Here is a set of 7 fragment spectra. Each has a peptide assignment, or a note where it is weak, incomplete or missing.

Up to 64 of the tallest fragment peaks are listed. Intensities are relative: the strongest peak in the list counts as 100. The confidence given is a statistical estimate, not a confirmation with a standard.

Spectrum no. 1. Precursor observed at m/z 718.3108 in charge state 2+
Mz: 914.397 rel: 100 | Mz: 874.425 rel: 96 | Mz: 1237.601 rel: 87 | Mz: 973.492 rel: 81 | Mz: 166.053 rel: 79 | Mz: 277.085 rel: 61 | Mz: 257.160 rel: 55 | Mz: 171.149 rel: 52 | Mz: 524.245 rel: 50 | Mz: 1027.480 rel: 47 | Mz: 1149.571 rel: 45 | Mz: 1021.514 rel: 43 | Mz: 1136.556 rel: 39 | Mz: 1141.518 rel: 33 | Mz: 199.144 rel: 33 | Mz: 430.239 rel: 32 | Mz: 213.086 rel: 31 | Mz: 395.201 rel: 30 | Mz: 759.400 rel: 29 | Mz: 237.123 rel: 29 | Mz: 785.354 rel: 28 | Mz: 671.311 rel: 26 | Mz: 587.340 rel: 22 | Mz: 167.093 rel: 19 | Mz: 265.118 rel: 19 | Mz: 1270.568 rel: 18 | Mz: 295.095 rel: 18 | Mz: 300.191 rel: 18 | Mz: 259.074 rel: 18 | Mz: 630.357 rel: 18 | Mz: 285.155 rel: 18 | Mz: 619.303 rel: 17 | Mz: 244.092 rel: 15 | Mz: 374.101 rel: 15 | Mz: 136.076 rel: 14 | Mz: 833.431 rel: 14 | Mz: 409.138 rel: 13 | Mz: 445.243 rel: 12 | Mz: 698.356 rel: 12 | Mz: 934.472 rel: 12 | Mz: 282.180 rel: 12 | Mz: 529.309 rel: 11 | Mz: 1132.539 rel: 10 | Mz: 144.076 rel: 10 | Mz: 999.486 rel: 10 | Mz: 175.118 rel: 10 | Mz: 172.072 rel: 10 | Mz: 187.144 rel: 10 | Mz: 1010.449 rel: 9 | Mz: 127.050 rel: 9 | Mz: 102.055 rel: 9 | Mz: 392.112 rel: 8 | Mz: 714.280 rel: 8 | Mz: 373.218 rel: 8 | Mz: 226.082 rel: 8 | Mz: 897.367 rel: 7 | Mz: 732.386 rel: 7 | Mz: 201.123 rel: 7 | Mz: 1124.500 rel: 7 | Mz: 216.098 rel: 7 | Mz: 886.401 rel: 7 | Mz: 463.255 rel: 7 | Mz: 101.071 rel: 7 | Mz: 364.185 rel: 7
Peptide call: SLH(cam)EFNELNEM(ox)
Chance of being right: 65%
Other contenders: (cam)-SLHEFNELNEM(ox) [5%]; other [30%]
The fragments leave the site open.
Labelled peaks for the leading candidate:
m/z 166.05: y1
m/z 295.10: y2
m/z 409.14: y3
m/z 201.12: b2
m/z 395.20: b3
m/z 524.25: b4
m/z 671.31: b5
m/z 785.35: b6
m/z 914.40: b7
m/z 1027.48: b8
m/z 1141.52: b9
m/z 1270.57: b10
m/z 277.09: y2-H2O
m/z 392.11: y3-NH3
m/z 897.37: b7-NH3
m/z 1010.45: b8-NH3
m/z 1124.50: b9-NH3
m/z 886.40: a7
m/z 999.49: a8
m/z 102.06: Imm-E

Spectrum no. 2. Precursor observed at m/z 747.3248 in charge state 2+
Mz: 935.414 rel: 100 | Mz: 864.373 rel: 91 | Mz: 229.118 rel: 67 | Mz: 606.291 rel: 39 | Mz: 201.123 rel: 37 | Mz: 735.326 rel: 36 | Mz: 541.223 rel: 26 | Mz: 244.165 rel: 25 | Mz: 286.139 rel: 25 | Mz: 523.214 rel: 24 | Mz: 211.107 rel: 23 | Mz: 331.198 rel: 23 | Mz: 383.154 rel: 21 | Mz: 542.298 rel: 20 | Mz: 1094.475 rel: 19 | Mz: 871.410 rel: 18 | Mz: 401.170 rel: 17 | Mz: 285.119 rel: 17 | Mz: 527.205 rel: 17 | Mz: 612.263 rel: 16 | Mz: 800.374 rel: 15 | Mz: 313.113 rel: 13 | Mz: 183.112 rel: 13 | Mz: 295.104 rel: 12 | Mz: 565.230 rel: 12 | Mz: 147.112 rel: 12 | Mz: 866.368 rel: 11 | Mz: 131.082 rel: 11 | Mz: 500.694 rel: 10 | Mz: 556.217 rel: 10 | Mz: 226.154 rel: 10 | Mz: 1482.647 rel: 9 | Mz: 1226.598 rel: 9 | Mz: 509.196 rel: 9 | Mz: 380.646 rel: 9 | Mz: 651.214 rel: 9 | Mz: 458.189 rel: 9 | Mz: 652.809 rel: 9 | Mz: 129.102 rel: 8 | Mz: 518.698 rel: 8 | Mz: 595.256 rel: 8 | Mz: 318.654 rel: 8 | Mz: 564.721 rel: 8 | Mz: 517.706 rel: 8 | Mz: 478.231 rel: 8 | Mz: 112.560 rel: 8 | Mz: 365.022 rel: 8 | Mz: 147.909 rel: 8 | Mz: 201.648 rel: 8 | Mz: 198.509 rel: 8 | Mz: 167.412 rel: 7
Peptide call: (fo)-TVGDGTAEEGAM(ox)SPK
Chance of being right: 85%
Other contenders: T(fo)VGDGTAEEGAM(ox)SPK [5%]
The fragments leave the site open.
Modifications: formylation on the N-terminus and oxidation on M12 | Formula: C59H96N16O27S | Calculated monoisotopic mass: 1492.6352 Da | Explained intensity: 66%
Labelled peaks for the leading candidate:
m/z 147.11: y1
m/z 244.17: y2
m/z 331.20: y3
m/z 478.23: y4
m/z 606.29: y6
m/z 735.33: y7
m/z 864.37: y8
m/z 935.41: y9
m/z 229.12: b2
m/z 286.14: b3
m/z 401.17: b4
m/z 458.19: b5
m/z 129.10: y1-H2O
m/z 226.15: y2-H2O
m/z 800.37: y8-CH4SO
m/z 871.41: y9-CH4SO
m/z 211.11: b2-H2O
m/z 383.15: b4-H2O
m/z 541.22: b6-H2O
m/z 612.26: b7-H2O
m/z 201.12: a2

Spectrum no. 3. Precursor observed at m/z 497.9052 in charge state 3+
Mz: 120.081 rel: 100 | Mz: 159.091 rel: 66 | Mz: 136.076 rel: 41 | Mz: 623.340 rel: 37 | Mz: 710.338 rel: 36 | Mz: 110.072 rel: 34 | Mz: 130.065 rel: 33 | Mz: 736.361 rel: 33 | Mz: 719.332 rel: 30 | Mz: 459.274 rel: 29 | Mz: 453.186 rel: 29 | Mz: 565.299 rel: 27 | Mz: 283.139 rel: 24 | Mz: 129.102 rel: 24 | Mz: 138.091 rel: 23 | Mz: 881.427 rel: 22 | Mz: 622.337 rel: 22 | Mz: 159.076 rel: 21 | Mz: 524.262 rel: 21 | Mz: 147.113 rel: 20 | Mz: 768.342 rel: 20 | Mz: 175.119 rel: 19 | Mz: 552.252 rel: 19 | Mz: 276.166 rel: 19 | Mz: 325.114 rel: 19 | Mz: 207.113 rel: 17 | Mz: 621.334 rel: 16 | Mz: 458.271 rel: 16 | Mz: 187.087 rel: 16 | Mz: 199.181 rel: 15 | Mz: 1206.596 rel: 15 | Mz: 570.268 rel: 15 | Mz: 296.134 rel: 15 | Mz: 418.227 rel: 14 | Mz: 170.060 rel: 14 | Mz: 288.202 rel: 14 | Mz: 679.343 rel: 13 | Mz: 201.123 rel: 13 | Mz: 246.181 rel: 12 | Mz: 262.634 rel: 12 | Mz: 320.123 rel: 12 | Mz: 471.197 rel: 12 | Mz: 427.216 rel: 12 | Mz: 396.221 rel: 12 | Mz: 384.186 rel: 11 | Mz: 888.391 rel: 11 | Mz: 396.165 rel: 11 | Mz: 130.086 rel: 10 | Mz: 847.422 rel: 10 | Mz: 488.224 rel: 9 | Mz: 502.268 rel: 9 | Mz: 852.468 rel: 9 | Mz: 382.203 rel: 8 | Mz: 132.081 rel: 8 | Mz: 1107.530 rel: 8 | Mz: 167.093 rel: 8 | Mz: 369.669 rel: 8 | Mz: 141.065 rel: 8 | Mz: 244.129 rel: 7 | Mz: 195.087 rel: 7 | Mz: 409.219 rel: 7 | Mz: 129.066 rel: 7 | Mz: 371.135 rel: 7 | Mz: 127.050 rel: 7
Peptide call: EFHGVWGNFD(cam)VK
Chance of being right: 90%
Other contenders: none
Modifications: carbamidomethylation on D10 | Formula: C70H94N18O19 | Calculated monoisotopic mass: 1490.6943 Da | Explained intensity: 40%
Labelled peaks:
m/z 147.11: y1
m/z 246.18: y2
m/z 418.23: y3
m/z 565.30: y4
m/z 679.34: y5
m/z 736.36: y6
m/z 471.20: b4
m/z 570.27: b5
m/z 129.10: y1-H2O
m/z 130.09: y1-NH3
m/z 719.33: y6-NH3
m/z 396.17: b3-H2O
m/z 453.19: b4-H2O
m/z 552.25: b5-H2O
m/z 369.67: b6-H2O(2+)
m/z 110.07: Imm-H
m/z 120.08: Imm-F
m/z 159.09: Imm-W

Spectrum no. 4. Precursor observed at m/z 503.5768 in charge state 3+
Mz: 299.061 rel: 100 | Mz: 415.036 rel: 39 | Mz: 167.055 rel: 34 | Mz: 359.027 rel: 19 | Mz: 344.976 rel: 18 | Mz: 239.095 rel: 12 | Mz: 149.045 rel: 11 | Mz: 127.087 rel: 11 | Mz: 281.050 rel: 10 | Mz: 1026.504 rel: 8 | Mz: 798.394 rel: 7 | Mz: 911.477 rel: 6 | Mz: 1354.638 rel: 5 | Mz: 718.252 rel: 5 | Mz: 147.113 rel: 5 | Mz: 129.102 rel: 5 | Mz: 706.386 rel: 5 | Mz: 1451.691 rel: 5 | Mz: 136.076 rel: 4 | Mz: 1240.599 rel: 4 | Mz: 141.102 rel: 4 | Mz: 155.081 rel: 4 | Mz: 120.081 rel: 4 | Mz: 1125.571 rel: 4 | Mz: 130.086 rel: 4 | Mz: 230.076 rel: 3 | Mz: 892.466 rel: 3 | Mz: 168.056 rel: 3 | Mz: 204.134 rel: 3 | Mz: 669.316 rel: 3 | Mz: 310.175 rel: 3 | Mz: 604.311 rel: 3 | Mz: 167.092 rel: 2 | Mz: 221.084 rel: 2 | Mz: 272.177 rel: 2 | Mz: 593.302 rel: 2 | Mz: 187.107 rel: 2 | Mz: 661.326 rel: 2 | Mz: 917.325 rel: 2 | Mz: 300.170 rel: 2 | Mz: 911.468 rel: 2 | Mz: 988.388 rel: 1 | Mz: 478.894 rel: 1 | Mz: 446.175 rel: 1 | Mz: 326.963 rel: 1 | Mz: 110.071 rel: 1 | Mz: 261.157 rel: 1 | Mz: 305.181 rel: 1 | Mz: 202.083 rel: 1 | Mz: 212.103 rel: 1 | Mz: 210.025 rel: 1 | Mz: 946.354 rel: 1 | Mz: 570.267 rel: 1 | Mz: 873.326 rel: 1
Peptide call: GPNDVDLH(cam)FFYK
Chance of being right: 75%
Other contenders: other [25%]
Labelled peaks:
m/z 147.11: y1
m/z 310.18: y2
m/z 604.31: y4
m/z 798.39: y5
m/z 911.48: y6
m/z 1026.50: y7
m/z 1125.57: y8
m/z 1240.60: y9
m/z 1354.64: y10
m/z 1451.69: y11
m/z 155.08: b2
m/z 129.10: y1-H2O
m/z 130.09: y1-NH3
m/z 669.32: y10-NH3(2+)
m/z 127.09: a2
m/z 570.27: int. DLH(cam)F
m/z 110.07: Imm-H
m/z 120.08: Imm-F
m/z 136.08: Imm-Y

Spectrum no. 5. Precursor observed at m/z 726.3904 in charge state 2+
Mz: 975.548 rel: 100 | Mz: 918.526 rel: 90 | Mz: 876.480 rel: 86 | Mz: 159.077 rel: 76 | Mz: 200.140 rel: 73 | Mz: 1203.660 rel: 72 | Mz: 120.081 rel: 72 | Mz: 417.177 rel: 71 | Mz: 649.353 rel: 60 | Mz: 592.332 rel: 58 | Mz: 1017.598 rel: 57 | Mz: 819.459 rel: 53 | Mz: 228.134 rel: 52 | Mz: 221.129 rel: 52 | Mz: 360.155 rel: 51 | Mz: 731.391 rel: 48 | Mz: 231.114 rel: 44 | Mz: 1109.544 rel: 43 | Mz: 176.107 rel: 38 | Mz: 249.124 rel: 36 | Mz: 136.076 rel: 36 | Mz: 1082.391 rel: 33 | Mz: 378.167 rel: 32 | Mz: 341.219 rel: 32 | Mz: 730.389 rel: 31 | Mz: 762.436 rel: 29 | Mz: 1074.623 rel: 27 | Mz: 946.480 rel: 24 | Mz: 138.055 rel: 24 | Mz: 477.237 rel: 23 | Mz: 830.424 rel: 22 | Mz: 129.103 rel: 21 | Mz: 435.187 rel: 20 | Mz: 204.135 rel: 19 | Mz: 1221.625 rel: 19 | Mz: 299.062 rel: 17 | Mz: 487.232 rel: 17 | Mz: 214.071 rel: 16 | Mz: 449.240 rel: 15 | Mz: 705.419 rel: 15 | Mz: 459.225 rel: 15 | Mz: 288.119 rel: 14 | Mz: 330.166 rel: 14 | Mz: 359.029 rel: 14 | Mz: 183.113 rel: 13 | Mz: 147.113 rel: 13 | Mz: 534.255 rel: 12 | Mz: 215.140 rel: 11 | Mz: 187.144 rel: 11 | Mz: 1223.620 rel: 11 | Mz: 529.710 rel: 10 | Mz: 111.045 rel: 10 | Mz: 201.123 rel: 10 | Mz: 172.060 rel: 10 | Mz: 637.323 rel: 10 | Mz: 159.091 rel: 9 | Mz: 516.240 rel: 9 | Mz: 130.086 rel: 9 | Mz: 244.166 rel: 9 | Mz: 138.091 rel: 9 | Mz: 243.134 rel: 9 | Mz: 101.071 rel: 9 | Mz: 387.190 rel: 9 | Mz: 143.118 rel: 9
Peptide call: FTE(cam)VVNLGTTSVK
Chance of being right: 40%
Other contenders: other [60%]
Labelled peaks:
m/z 147.11: y1
m/z 592.33: y6
m/z 705.42: y7
m/z 819.46: y8
m/z 918.53: y9
m/z 1017.60: y10
m/z 1203.66: y11
m/z 249.12: b2
m/z 435.19: b3
m/z 534.26: b4
m/z 129.10: y1-H2O
m/z 130.09: y1-NH3
m/z 231.11: b2-H2O
m/z 417.18: b3-H2O
m/z 516.24: b4-H2O
m/z 221.13: a2
m/z 387.19: int. TE(cam)V
m/z 120.08: Imm-F

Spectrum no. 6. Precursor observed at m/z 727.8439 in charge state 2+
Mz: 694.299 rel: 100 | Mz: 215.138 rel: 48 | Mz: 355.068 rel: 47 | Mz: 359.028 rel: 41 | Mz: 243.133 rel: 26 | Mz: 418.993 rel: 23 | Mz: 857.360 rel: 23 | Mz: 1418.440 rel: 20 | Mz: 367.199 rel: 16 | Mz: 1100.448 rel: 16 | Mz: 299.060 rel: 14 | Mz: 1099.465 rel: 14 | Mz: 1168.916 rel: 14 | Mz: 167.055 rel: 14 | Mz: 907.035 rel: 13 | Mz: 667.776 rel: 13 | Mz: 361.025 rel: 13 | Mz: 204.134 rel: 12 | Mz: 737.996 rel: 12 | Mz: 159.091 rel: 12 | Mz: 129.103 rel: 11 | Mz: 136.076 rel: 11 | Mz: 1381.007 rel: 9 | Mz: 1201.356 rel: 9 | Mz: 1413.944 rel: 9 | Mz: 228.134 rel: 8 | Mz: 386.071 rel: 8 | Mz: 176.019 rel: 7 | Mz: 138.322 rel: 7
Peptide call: unidentified

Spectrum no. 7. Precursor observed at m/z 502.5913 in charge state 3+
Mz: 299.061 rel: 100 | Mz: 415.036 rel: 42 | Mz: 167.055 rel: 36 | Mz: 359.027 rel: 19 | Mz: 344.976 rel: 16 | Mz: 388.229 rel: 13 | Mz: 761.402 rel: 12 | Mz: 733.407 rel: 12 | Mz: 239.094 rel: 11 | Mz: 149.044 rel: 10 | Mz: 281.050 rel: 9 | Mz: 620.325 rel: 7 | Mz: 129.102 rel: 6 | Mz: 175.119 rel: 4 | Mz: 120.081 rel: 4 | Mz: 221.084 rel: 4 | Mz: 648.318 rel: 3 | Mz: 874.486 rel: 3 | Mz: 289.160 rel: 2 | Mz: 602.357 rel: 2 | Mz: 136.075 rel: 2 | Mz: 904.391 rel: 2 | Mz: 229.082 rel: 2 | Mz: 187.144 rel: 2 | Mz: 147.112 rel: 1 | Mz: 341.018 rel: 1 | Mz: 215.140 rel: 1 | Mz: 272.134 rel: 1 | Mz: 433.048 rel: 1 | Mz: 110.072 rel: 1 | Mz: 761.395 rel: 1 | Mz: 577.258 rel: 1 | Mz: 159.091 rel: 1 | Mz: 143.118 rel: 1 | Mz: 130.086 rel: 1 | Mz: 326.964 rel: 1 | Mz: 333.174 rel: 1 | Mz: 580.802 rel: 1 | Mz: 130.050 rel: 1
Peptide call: (fo)-AEVKFEGDTLVNR
Chance of being right: 35%
Other contenders: other [65%]
Labelled peaks:
m/z 175.12: y1
m/z 289.16: y2
m/z 388.23: y3
m/z 602.36: y5
m/z 229.08: b2
m/z 904.39: b8
m/z 272.13: y2-NH3
m/z 580.80: y10-H2O(2+)
m/z 120.08: Imm-F

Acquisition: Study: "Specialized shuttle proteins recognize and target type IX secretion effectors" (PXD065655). Sample source (organism): Flavobacterium johnsoniae. Cells cross-linked with DSSO, lysed in DDM, anti-GFP agarose pull-down, short SDS-PAGE stacking, in-gel trypsin digest; nanoLC C18 50 cm, Q Exactive Plus, data-dependent top-10 HCD, label-free quantification. The digestion used trypsin. Tandem mass spectra were obtained on Q Exactive Plus. Fragment m/z values are singly charged equivalents where a charge could be assigned, and as recorded otherwise.